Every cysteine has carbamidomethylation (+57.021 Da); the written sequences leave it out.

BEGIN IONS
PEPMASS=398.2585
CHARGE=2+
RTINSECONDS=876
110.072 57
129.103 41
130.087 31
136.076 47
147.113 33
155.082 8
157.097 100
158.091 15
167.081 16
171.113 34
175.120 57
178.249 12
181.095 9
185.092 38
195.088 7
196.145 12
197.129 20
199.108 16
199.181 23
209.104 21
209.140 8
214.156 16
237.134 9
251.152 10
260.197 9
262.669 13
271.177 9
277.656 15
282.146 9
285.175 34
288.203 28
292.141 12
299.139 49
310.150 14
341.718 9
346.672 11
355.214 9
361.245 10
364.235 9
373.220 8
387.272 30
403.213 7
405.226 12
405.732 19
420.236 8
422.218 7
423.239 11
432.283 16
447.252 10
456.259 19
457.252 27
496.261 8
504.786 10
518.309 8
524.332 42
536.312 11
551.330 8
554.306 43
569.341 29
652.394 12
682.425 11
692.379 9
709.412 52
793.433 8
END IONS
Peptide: LLHATIK
Conf.: confident
Formula: C37H66N10O9
Theoretical neutral mass: 794.5014 Da
Mass error: +1.3 ppm
Matched intensity: 28%
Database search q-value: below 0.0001
Order not shown by the fragments: none
Explained peaks: 110.072 [imm H], 129.103 [y1-H2O], 285.175 [y5²⁺], 147.113 [y1], 130.087 [y1-NH3], 569.341 [y5], 199.181 [a2], 432.283 [y4], 310.150 [internal HAT], 292.141 [internal HAT-H2O], 423.239 [internal LHAT], 682.425 [y6], 361.245 [y3], 341.718 [y6²⁺], 364.235 [b3], 260.197 [y2], 518.309 [b5-H2O], 551.330 [y5-H2O]

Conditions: The sample was prepared from Moorella thermoacetica ATCC 39073. Recorded for this sample: strain: ATCC 39073. Proteins were cut into peptides with trypsin. Note that the data were acquired on Orbitrap Fusion Lumos with HCD fragmentation.